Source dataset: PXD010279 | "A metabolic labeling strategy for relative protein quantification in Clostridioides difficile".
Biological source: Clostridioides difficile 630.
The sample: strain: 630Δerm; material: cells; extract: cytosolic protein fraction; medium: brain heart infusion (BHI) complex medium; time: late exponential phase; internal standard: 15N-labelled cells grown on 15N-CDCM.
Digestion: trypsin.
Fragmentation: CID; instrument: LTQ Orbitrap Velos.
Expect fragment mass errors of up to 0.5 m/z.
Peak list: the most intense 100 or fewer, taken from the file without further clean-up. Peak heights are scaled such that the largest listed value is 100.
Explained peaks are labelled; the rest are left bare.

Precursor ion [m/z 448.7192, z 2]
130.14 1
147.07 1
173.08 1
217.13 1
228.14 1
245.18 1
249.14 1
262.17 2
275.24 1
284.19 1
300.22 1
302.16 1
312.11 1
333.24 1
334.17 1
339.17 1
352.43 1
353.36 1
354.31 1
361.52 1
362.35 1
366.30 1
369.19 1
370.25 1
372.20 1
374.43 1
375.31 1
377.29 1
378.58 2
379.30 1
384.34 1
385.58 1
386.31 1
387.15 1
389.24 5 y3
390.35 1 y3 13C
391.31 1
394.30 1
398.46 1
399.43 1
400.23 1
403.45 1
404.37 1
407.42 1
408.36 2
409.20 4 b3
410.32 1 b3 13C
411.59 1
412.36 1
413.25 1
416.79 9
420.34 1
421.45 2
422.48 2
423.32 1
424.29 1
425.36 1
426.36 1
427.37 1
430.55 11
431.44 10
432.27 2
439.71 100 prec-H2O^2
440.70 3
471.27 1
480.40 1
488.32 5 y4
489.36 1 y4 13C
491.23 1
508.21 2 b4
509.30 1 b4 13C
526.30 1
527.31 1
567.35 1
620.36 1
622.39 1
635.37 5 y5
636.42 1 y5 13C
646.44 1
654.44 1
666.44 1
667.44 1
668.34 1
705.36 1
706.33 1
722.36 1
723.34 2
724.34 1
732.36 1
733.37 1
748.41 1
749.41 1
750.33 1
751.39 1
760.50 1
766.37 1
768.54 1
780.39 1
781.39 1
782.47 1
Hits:
* M(ox)NFVNQK (confidence 99%)
Modified residues: oxidation on M1
Calculated monoisotopic mass: 895.4222 Da
Precursor error: +1.8 ppm
Explained intensity: 56%
Bonds covered: 3 of 6
Source protein: Riboflavin biosynthesis protein RibD (ribD, Q186Q7)
Species: Clostridioides difficile